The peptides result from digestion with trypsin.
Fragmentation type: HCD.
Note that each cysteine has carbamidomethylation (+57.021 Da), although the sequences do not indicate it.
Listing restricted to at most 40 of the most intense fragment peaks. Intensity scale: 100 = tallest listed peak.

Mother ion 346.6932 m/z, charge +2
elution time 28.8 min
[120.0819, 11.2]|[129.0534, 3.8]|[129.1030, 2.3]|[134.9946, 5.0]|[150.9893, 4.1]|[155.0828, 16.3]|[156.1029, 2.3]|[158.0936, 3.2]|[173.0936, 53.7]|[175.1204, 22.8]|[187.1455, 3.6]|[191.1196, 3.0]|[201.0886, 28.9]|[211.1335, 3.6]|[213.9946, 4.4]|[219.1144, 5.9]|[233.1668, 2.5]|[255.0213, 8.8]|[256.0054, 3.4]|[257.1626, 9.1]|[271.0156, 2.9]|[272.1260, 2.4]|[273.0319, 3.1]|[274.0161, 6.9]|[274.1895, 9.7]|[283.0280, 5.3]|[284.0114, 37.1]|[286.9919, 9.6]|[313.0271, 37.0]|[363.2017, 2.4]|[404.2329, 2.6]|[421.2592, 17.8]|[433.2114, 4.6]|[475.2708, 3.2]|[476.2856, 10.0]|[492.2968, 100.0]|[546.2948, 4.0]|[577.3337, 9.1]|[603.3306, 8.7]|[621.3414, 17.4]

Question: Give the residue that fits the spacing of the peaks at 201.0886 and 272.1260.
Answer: The match is alanine (A): gap 71.0374, residue mass 71.0371.

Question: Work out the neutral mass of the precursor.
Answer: Result 691.372 Da; calc: (m/z − 1.00728) × 2.

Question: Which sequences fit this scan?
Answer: AEAFVR [secure, 99%]

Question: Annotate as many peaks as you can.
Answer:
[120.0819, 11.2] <immonium F>|[129.0534, 3.8] <?>|[129.1030, 2.3] <?>|[134.9946, 5.0] <?>|[150.9893, 4.1] <?>|[155.0828, 16.3] <?>|[156.1029, 2.3] <?>|[158.0936, 3.2] <y1-NH3>|[173.0936, 53.7] <a2>|[175.1204, 22.8] <y1>|[187.1455, 3.6] <?>|[191.1196, 3.0] <internal-AF-CO>|[201.0886, 28.9] <b2>|[211.1335, 3.6] <?>|[213.9946, 4.4] <?>|[219.1144, 5.9] <internal-AF>|[233.1668, 2.5] <?>|[255.0213, 8.8] <?>|[256.0054, 3.4] <?>|[257.1626, 9.1] <y2-NH3>|[271.0156, 2.9] <?>|[272.1260, 2.4] <b3>|[273.0319, 3.1] <?>|[274.0161, 6.9] <?>|[274.1895, 9.7] <y2>|[283.0280, 5.3] <?>|[284.0114, 37.1] <?>|[286.9919, 9.6] <?>|[313.0271, 37.0] <?>|[363.2017, 2.4] <?>|[404.2329, 2.6] <y3-NH3>|[421.2592, 17.8] <y3>|[433.2114, 4.6] <?>|[475.2708, 3.2] <y4-NH3>|[476.2856, 10.0] <?>|[492.2968, 100.0] <y4>|[546.2948, 4.0] <?>|[577.3337, 9.1] <?>|[603.3306, 8.7] <y5-H2O>|[621.3414, 17.4] <y5>

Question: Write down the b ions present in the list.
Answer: b2 and b3.

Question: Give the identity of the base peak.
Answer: The ion y4 gives the peak at m/z 492.2968; it corresponds to the last 4 residues (AFVR), charge 1+.

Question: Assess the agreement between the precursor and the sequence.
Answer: The mass error is +9.4 ppm, as the calculated m/z is 346.6899.

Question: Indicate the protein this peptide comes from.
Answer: Ribonuclease P protein subunit p29 (POP4, O95707), residues 27 to 32.